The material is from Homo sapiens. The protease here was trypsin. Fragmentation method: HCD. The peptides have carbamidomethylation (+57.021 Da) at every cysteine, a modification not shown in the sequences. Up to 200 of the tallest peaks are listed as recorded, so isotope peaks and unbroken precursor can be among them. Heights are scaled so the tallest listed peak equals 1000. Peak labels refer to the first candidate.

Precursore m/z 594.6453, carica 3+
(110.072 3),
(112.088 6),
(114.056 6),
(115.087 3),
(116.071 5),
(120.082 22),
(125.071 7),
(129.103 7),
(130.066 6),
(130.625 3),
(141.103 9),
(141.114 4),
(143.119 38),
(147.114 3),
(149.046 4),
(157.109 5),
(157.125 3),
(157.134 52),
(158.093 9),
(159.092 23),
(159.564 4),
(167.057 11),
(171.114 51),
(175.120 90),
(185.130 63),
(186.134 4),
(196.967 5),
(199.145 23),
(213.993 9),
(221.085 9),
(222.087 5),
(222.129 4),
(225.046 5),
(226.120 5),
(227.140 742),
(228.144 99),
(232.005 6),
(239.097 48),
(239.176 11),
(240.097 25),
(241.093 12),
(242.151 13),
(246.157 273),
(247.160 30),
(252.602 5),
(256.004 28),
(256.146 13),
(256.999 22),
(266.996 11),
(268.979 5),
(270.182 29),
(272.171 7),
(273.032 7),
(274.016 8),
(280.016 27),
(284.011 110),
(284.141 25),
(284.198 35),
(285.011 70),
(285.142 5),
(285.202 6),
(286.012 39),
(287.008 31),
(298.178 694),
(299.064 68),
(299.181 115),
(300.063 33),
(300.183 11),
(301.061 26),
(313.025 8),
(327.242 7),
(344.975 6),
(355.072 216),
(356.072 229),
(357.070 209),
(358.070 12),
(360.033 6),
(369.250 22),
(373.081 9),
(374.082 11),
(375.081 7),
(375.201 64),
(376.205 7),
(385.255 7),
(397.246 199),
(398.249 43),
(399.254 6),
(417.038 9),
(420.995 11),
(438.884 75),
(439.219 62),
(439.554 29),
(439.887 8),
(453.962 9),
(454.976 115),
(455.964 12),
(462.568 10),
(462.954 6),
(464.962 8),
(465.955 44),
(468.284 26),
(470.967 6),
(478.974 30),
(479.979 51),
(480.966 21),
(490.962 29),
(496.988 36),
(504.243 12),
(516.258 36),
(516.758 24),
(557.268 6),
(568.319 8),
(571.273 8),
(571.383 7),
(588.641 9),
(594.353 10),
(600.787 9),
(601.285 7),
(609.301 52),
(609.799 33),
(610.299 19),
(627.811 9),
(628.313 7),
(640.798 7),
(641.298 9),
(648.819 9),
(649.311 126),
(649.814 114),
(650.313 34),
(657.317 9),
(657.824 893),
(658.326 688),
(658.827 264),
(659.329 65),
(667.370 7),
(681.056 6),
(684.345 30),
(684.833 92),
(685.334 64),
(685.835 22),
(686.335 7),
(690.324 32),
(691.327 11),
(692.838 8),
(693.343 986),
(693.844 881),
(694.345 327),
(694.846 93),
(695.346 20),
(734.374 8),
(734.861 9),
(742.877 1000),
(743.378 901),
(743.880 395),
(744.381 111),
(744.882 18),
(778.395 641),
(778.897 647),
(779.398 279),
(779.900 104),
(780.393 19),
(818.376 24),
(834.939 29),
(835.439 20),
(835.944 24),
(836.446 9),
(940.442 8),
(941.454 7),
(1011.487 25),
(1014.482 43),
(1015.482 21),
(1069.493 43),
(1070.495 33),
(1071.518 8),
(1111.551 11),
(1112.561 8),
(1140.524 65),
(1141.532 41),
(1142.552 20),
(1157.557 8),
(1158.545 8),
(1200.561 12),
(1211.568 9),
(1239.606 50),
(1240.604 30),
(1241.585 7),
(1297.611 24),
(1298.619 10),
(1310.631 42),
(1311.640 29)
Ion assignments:
175.120	y1
246.157	y2
375.201	y3
504.243	y4
690.324	y5
818.376	y6
516.258	y8++
609.301	y9++
657.824	y10++
693.343	y11++
742.877	y12++
778.395	y13++
834.939	y14++
114.056	b1
227.140	b2
298.178	b3
397.246	b4
468.284	b5
157.109	y1-H2O
158.093	y1-NH3
1014.482	y8-NH3
1200.561	y9-NH3
600.787	y9-NH3++
1297.611	y10-NH3
648.819	y10-H2O++
649.311	y10-NH3++
684.833	y11-NH3++
199.145	a2
270.182	a3
369.250	a4
588.641	p-H2O+++
143.119	internal AV-CO
157.134	internal LA-CO
171.114	internal AV
185.130	internal LA
242.151	internal AVA
256.146	internal PW-CO
284.141	internal PW
284.198	internal LAV
112.088	immonium R-NH3
159.092	immonium W
186.134	internal LA isotope
228.144	b2 isotope
247.160	y2 isotope
285.142	internal PW isotope
285.202	internal LAV isotope
299.181	b3 isotope
300.183	b3 2nd isotope
376.205	y3 isotope
398.249	b4 isotope
399.254	b4 2nd isotope
516.758	y8++ isotope
601.285	y9-NH3++ isotope
609.799	y9++ isotope
610.299	y9++ 2nd isotope
649.814	y10-NH3++ isotope
650.313	y10-NH3++ 2nd isotope
658.326	y10++ isotope
658.827	y10++ 2nd isotope
659.329	y10++ 3rd isotope
685.334	y11-NH3++ isotope
685.835	y11-NH3++ 2nd isotope
686.335	y11-NH3++ 3rd isotope
691.327	y5 isotope
693.844	y11++ isotope
694.345	y11++ 2nd isotope
694.846	y11++ 3rd isotope
743.378	y12++ isotope
743.880	y12++ 2nd isotope
744.381	y12++ 3rd isotope
778.897	y13++ isotope
779.398	y13++ 2nd isotope
779.900	y13++ 3rd isotope
835.439	y14++ isotope
835.944	y14++ 2nd isotope
836.446	y14++ 3rd isotope
1015.482	y8-NH3 isotope
1298.619	y10-NH3 isotope
Sequences that fit:
* (ac)-ALAVAPWGRQWEEAR (confidence 99%)
PTMs: acetylation on the N-terminus
Formula: C81H120N24O22
Theoretical neutral mass: 1780.9009 Da
Precursor error: +7.4 ppm
Backbone bonds with an ion: 13 of 14
Protein match: E3 ubiquitin-protein ligase CBL-C (CBLC, Q9ULV8)
Neutral mass: 1780.914 Da